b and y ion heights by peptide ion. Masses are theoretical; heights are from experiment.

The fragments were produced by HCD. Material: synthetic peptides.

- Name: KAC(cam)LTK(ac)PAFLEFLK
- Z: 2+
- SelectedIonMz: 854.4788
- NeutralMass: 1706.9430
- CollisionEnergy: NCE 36
mass  I  Ion
147.11  43  y1
200.14  8  b2
260.20  37  y2
360.17  16  b3
407.27  33  y3
421.23  18  b7(2+)
456.75  21  b8(2+)
473.25  13  b4
530.29  27  b9(2+)
536.31  22  y4
574.30  11  b5
586.83  2  b10(2+)
649.39  20  y5
651.35  2  b11(2+)
744.41  64  b6
796.46  19  y6
867.50  7  y7
912.50  38  b8
964.55  100  y8
1059.57  40  b9
1134.66  18  y9
1172.65  10  b10
1235.70  20  y10
1301.69  20  b11
1348.79  6  y11
1448.76  6  b12
1508.82  3  y12
1579.86  6  y13
END

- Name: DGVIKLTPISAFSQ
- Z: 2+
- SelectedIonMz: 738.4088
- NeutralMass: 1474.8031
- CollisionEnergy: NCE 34
mass  I  Ion
147.08  56  y1
173.06  2  b2
234.11  100  y2
272.12  24  b3
381.18  13  y3
385.21  15  b4
412.75  9  b8(2+)
452.21  1  y4
469.29  3  b9(2+)
512.81  7  b10(2+)
513.30  8  b5
539.25  3  y5
548.32  1  b11(2+)
626.39  14  b6
727.43  29  b7
749.38  10  y7
850.43  2  y8
937.57  7  b9
1024.60  4  b10
1091.61  3  y10
1095.64  15  b11
1242.71  4  b12
1329.74  1  b13
END

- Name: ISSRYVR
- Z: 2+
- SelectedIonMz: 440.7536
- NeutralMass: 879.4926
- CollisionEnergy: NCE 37
mass  I  Ion
175.12  100  y1
201.12  16  b2
274.19  10  y2
297.18  6  y4(2+)
340.70  14  y5(2+)
384.21  29  y6(2+)
437.25  23  y3
444.26  17  b4
607.32  13  b5
706.39  17  b6
767.42  6  y6
END

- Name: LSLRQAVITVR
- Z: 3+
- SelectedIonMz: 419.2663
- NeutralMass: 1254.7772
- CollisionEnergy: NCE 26
mass  I  Ion
175.12  6  y1
201.12  6  b2
244.66  2  y4(2+)
274.19  4  y2
299.69  1  b5(2+)
314.21  2  b3
335.21  5  b6(2+)
375.24  28  y3
384.74  1  b7(2+)
470.31  2  b4
471.80  4  y8(2+)
488.32  52  y4
528.34  37  y9(2+)
571.85  100  y10(2+)
587.39  10  y5
598.37  3  b5
658.42  2  y6
669.40  24  b6
768.47  17  b7
786.48  2  y7
881.56  1  b8
END

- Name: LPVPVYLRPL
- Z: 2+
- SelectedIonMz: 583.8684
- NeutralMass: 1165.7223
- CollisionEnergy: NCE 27
mass  I  Ion
211.14  31  b2
229.15  4  y2
310.21  27  b3
385.26  1  y3
429.27  39  y7(2+)
478.80  9  y8(2+)
498.34  2  y4
527.33  7  y9(2+)
661.40  8  y5
760.47  5  y6
857.52  100  y7
956.59  13  y8
1053.65  3  y9
END

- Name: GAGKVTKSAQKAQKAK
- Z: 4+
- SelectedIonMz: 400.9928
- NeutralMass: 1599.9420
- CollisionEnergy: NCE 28
mass  I  Ion
129.07  17  b2
147.11  10  y1
186.09  2  b3
218.15  5  y2
320.53  3  y9(3+)
337.22  3  y6(2+)
346.24  3  y3
365.22  5  b8(2+)
400.73  15  b9(2+)
401.25  100  y7(2+)
413.25  6  b5
429.93  6  y12(3+)
436.77  9  y8(2+)
461.94  3  b14(3+)
472.63  8  y13(3+)
474.30  7  y4
480.29  45  y9(2+)
491.64  78  y14(3+)
515.31  9  y15(3+)
528.81  3  b11(2+)
544.33  7  y10(2+)
545.34  12  y5
594.86  13  y11(2+)
642.39  3  b7
644.39  21  y12(2+)
673.44  5  y6
END

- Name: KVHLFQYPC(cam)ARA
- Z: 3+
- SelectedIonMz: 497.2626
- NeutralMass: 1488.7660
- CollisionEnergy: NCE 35
mass  I  Ion
246.16  2  y2
287.64  32  y5(2+)
313.19  5  b5(2+)
317.19  7  y3
365.23  6  b3
377.22  6  b6(2+)
458.76  1  b7(2+)
477.22  22  y4
478.31  7  b4
574.28  100  y5
625.38  4  b5
737.34  10  y6
753.44  7  b6
865.40  2  y7
916.50  1  b7
END